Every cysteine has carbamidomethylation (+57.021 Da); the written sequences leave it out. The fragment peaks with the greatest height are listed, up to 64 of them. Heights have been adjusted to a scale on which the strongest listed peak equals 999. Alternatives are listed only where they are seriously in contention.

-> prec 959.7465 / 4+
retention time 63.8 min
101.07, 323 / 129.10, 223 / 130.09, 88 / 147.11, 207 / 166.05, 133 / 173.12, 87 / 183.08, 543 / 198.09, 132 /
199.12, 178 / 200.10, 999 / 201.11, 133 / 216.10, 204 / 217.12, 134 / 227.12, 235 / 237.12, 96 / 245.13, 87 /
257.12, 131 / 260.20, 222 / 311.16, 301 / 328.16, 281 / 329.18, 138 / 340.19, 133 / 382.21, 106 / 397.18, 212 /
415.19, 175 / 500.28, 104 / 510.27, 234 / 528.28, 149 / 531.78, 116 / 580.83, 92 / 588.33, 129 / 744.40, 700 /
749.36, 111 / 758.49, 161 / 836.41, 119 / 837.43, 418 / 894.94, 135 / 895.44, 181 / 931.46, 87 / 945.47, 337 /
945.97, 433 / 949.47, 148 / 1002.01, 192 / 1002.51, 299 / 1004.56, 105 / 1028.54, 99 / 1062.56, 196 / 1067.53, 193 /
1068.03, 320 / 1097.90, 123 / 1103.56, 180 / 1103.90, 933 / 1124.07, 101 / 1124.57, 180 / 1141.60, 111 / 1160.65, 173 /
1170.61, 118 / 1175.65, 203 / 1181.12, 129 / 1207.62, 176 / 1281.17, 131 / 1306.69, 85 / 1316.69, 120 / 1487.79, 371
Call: AQQSLPELSNHASILIMLTDGEPTEGVMDRTQILK
Est. probability: 90%
Mods: none | Precursor mass error: +1.9 ppm | Explained intensity: 61% | Bonds covered: 16 of 34 | Neutral mass: 3834.957 Da | Residues whose order the peaks leave open: A1-Q2, P6-L15, G21-E22, P23-E25, G26-V27, M28-D29, R30-I33
Peak annotations:
imm. Q	101.07
y1-NH3	130.09
y1	147.11
QS-H2O internal	198.09
b2	200.10
QS internal	216.10
IM internal	245.13
QQ internal	257.12
y2	260.20
b3	328.16
QSL internal	329.18
LPE internal	340.19
b4-H2O	397.18
b4	415.19
a5	500.28
b5-H2O	510.27
b5	528.28
y10^2	580.83
y13^2	744.40
y6	758.49
y15^2	837.43
y16^2	894.94
y16^2 M+1	895.44
y17^2	945.47
y17^2 M+1	945.97
y18^2	1002.01
y18^2 M+1	1002.51
y8	1004.56
y19^2	1067.53
y19^2 M+1	1068.03
y30^3	1103.56
y20^2	1124.07
y20^2 M+1	1124.57
y10	1160.65
y13	1487.79

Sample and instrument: The protease here was trypsin. Recorded on Q Exactive HF-X.